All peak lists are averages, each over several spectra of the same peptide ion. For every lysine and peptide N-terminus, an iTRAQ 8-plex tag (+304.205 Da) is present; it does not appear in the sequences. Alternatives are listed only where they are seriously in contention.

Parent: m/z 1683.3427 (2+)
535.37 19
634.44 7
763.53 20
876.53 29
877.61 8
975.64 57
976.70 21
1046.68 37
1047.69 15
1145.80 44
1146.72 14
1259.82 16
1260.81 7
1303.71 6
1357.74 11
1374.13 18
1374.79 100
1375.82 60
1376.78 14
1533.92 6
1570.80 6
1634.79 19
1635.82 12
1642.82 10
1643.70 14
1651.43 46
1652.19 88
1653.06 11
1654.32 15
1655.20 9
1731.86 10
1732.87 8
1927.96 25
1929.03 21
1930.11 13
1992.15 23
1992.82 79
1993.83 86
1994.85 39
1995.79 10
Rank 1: DDVELVAVNDPFITTEYM[+15.9949]TYMFK (confidence 55%) or DDVELVAVNDPFITTEYMTYM[+15.9949]FK (confidence 45%)
The doubt is over which residue is modified.
Annotation for the first candidate: b(2) at 535.37; b(3) at 634.44; b(4) at 763.53; b(5) at 876.53; b(5) iso1 at 877.61; b(6) at 975.64; b(6) iso1 at 976.70; b(7) at 1046.68; b(7) iso1 at 1047.69; b(8) at 1145.80; b(8) iso1 at 1146.72; b(9) at 1259.82; b(9) iso1 at 1260.81; y(7) at 1303.71; b(10)-NH3 at 1357.74; b(10) at 1374.79; b(10) iso1 at 1375.82; y(9) at 1533.92; y(10) at 1634.79; y(10) iso1 at 1635.82; b(13) at 1731.86; b(13) iso1 at 1732.87; y(13) at 1992.15

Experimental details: Species of origin: Arabidopsis thaliana. Note that fragmentation was by CID. Low-resolution MS/MS; allow 0.5 m/z on fragment masses.